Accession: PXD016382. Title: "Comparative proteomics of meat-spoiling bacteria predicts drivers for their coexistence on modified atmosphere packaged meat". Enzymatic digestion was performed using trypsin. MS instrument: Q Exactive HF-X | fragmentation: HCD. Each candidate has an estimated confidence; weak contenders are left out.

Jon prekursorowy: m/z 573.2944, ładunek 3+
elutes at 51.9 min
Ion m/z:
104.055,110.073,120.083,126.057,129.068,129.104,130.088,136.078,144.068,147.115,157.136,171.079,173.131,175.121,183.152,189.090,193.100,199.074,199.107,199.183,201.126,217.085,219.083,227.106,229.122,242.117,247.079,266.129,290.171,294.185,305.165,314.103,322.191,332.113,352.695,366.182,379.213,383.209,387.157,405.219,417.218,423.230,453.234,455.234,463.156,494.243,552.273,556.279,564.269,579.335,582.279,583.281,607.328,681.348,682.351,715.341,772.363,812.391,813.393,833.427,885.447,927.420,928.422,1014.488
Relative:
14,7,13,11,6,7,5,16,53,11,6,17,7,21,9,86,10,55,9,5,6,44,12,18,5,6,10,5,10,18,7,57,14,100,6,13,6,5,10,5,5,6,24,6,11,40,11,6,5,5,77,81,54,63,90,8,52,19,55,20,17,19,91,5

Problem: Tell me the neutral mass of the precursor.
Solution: 1716.861 Da, from (m/z − 1.00728) × 3.

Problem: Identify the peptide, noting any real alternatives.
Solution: DLHQIPELGYEEFK, near certain

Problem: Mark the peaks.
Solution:
y1	147.115
y2	294.185
y3	423.230
y4	552.273
y5	715.341
y6	772.363
y7	885.447
y8	1014.488
y9 2+	556.279
b2	229.122
b3	366.182
b4	494.243
b5	607.328
b6 2+	352.695
b7	833.427
b7 2+	417.218
y1-H2O	129.104
y1-NH3	130.088
y3-H2O	405.219
a2	201.126
a5	579.335
int. LHQ	379.213
Imm-H	110.073
Imm-F	120.083
Imm-Y	136.078